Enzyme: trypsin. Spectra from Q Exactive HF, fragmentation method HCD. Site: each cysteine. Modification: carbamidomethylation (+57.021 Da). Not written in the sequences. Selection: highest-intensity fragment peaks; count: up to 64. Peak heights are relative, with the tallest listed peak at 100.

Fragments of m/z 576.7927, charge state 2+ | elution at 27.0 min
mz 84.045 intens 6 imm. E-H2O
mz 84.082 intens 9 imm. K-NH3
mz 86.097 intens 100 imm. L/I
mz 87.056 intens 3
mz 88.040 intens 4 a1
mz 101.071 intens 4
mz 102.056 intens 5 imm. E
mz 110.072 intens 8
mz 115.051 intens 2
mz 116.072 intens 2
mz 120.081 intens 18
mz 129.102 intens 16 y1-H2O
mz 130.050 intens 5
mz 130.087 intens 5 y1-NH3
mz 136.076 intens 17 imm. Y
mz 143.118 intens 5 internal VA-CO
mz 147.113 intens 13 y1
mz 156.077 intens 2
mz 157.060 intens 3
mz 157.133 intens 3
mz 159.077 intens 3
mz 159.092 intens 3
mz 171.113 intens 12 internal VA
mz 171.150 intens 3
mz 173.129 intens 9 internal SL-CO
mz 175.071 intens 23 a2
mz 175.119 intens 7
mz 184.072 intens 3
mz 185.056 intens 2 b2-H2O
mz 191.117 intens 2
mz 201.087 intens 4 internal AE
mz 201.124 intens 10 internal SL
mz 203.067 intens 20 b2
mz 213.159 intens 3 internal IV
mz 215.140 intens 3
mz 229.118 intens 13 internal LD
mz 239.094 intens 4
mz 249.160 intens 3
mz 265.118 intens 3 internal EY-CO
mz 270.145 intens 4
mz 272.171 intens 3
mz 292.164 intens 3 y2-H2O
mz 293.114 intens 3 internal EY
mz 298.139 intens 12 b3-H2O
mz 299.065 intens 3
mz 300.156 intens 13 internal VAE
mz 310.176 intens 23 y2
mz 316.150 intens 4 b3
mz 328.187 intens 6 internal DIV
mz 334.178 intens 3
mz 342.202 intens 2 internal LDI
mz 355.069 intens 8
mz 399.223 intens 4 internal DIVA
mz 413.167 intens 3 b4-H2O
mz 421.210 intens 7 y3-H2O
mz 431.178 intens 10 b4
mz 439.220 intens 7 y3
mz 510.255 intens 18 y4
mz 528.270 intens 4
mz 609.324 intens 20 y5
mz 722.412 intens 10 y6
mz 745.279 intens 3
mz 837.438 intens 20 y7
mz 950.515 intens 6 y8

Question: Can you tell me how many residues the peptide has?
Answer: A total of 10 residues.

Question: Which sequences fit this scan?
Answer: DSLDIVAEYK, confident

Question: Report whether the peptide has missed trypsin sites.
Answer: The peptide contains none.

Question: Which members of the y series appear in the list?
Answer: y1, y2, y3, y4, y5, y6, y7 and y8.